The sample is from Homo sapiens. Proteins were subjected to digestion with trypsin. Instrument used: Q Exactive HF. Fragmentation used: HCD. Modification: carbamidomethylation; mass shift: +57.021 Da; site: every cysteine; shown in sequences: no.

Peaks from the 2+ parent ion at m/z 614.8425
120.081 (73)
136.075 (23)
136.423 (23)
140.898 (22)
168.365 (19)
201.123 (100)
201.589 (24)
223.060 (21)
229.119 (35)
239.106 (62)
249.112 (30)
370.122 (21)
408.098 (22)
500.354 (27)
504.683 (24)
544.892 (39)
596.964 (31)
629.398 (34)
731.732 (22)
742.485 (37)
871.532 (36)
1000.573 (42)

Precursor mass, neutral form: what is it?
The m/z less the proton mass (1.00728), all multiplied by 2, is 1227.670 Da.

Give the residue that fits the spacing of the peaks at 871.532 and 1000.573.
Gap 129.041: glutamate (E), residue mass 129.043.

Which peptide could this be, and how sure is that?
#1 DLEELEVILR - very strong, 99%

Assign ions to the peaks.
y4 500.354
y5 629.398
y6 742.485
y7 871.532
y8 1000.573
b2 229.119
a2 201.123